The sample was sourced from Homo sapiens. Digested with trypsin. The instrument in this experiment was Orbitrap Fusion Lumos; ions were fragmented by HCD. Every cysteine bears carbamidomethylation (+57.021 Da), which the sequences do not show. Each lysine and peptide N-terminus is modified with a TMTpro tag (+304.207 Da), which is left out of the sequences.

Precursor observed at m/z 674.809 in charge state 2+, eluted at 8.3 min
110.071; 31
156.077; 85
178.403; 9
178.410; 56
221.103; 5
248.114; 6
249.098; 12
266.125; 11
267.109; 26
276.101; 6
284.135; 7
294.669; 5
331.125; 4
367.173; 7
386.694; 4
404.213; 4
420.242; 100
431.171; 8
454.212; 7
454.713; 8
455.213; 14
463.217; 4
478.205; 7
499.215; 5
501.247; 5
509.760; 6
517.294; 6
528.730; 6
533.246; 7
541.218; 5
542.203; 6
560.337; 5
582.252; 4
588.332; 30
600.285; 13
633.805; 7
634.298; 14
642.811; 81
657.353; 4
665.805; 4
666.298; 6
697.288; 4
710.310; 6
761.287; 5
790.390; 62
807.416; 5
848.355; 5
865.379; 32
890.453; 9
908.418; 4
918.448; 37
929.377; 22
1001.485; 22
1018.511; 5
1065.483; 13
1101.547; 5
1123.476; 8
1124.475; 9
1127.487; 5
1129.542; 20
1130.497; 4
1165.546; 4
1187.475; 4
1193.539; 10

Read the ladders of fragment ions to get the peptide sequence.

The precursor at m/z 674.809, charge 2+, has a neutral mass of 1347.603 Da.

The y ladder begins at 19.018 (water plus a proton) and is read from the C-terminus:
y1 156.077: +137.059 = H
y2 284.135: +128.058 = Q
y3 431.171: +147.036 = M(+15.99)
y 761.287: +330.116 = residues not identified by this step
y 929.377: +168.090 = a mass that would fit A + P
Spacing between the final y ion and MH+: 419.23 = D with the terminal +304.21

b series read N-terminus first; origin at a proton (1.007):
b1 420.242: +419.235 = D with the terminal +304.21
b2 517.294: +97.052 = P
b3 588.332: +71.038 = A
b5 790.390: +202.058 = a mass that would fit A + M, or D + S
b6 918.448: +128.058 = Q
b7 1065.483: +147.035 = M(+15.99)
b8 1193.539: +128.056 = Q
(MH+ - H2O) less the final b ion: 137.06 = H

Together the steps give DPA[202.058 Da]QM[Oxidation]QH, with each open stretch written as its mass.

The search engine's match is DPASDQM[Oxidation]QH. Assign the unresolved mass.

The gap of 202.058 is SD, calculated 202.059.
The peptide's calculated mass is 1347.605 Da.

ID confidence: 99%
Peak assignments: imm H = 110.071, y1+ = 156.077, y2-H2O+ = 266.125, y2-NH3+ = 267.109, int(QM[Oxidation]) = 276.101, y2+ = 284.135, int(SDQ) = 331.125, y3-CH4SO+ = 367.173, b1+ = 420.242, y3+ = 431.171, int(PASDQ) = 499.215, b2+ = 517.294, y4-H2O+ = 541.218, y4-NH3+ = 542.203, a3+ = 560.337, b3+ = 588.332, parent-CH4SO++ = 642.811, b4-H2O+ = 657.353, parent-H2O++ = 665.805, parent-NH3++ = 666.298, y6-CH4SO+ = 697.288, y6+ = 761.287, b5+ = 790.390, y8-CH4SO+ = 865.379, a6+ = 890.453, b6+ = 918.448, y8+ = 929.377, b7-CH4SO+ = 1001.485, b7+ = 1065.483, b8-CH4SO+ = 1129.542, a8+ = 1165.546, b8+ = 1193.539